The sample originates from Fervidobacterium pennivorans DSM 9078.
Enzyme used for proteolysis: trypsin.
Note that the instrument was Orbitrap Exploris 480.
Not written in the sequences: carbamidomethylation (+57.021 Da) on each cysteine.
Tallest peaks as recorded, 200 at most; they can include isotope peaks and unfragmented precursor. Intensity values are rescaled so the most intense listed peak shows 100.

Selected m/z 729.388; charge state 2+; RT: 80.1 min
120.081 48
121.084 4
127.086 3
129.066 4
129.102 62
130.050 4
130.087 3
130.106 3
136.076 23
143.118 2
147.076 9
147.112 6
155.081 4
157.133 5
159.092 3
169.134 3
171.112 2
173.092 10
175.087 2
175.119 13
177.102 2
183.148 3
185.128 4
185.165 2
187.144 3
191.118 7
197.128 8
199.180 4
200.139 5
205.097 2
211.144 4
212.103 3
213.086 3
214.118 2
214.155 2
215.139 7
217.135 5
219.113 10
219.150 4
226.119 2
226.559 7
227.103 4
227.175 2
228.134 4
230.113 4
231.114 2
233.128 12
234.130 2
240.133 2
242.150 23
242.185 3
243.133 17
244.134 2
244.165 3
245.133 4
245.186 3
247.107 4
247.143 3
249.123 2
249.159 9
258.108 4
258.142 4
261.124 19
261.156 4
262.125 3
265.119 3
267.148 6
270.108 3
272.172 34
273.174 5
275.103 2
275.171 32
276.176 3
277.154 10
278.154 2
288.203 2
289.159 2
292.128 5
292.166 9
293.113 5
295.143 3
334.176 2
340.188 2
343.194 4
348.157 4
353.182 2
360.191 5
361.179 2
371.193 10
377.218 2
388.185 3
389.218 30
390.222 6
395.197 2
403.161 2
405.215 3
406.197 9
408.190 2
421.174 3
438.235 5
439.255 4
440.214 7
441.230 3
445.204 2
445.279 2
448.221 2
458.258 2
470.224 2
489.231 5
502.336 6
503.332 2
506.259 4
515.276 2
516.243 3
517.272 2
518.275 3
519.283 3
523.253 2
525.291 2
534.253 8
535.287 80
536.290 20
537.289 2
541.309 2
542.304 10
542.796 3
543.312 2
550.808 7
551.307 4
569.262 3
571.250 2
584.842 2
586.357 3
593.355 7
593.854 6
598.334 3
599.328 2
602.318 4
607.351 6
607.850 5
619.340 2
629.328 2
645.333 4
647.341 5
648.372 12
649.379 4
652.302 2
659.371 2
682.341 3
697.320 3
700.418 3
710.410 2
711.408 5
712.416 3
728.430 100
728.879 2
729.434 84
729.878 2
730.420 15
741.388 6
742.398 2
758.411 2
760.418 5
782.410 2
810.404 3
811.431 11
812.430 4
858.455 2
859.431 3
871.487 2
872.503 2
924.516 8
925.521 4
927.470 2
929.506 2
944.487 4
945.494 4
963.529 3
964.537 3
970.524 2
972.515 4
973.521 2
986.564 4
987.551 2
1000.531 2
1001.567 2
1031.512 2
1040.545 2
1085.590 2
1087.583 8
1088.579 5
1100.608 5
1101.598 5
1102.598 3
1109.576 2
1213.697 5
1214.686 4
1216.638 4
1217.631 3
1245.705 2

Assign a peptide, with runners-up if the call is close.
1. GALEYIYIPYKQ - confident, 99%

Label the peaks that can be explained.
b2: 129.066
y1-NH3: 130.050
imm(Y): 136.076
y1: 147.076
a3: 214.155
b3: 242.150
y2-NH3: 258.142
y2: 275.171
y2 iso1: 276.176
b4-H2O: 353.182
b4: 371.193
internal LEY-H2O: 388.185
internal PYK: 389.218
internal PYK iso1: 390.222
internal LEY: 406.197
y3: 438.235
internal YIY: 440.214
a5: 506.259
b5-H2O: 516.243
internal LEYI: 519.283
b5: 534.253
y4: 535.287
y4 iso1: 536.290
y4 iso2: 537.289
internal EYIY: 569.262
a6: 619.340
b6-H2O: 629.328
b6: 647.341
y5: 648.372
y5 iso1: 649.379
a7: 782.410
b7: 810.404
y6: 811.431
y6 iso1: 812.430
y7: 924.516
y7 iso1: 925.521
y8: 1087.583
y8 iso1: 1088.579

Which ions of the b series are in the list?
b2, b3, b4, b5, b6 and b7.

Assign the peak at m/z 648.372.
m/z 648.372 is y5: the last 5 residues (IPYKQ), charge 1+.